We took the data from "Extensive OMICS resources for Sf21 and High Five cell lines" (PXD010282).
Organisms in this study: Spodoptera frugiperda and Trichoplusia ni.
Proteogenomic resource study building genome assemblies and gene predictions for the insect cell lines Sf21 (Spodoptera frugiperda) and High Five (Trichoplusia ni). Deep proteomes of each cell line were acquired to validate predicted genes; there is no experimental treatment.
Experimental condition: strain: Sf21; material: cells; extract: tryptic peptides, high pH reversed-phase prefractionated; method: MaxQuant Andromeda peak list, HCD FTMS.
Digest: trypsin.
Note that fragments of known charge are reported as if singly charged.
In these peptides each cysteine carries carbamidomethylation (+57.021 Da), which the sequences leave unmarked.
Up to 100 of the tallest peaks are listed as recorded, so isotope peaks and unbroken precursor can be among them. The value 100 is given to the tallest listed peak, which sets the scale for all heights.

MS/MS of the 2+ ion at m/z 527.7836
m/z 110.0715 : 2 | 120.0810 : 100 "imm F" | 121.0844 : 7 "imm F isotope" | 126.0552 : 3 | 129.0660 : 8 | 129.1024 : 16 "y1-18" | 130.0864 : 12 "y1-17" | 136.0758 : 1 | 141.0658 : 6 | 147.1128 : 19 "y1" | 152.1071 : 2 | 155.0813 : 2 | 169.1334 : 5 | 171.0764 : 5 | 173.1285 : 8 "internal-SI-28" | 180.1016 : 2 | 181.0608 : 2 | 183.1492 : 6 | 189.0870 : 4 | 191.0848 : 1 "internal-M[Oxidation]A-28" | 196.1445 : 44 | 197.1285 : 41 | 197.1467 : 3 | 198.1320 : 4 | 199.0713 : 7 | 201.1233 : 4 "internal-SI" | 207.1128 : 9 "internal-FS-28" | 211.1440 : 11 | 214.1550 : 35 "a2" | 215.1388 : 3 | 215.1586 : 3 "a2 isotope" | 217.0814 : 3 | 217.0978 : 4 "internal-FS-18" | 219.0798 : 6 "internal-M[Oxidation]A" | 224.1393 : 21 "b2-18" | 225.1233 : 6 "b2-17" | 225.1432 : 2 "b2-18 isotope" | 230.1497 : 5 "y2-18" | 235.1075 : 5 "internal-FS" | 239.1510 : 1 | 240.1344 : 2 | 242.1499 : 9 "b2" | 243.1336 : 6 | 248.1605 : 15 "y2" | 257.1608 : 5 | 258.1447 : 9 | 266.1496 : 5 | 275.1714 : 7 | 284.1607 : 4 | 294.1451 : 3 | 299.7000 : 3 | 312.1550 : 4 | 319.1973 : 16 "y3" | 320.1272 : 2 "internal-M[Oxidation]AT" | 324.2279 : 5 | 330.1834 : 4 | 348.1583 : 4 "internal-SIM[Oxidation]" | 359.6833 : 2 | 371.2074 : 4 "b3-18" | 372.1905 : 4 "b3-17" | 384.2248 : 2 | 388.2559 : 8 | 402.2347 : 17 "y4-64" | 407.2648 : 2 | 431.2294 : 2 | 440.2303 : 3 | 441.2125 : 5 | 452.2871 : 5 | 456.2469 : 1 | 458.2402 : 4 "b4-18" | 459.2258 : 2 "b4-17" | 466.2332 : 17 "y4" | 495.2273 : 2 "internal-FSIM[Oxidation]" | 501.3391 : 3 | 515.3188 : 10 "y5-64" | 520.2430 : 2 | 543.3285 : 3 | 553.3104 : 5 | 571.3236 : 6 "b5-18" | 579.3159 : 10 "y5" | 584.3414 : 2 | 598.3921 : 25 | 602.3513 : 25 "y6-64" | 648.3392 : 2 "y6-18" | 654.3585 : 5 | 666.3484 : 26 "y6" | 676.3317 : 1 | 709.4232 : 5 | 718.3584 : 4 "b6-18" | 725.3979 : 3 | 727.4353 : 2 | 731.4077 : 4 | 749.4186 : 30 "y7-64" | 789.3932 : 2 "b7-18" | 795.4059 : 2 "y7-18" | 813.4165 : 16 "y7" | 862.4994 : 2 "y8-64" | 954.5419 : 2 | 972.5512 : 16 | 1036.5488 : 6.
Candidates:
* QLFSIM[Oxidation]ATK | confident
Precursor mass error: -0.2 ppm
Matched intensity: 59%
Cleavages seen: 7 of 8
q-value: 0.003
Precursor neutral mass: 1053.553 Da
Stretches of unproven order: Q1-L2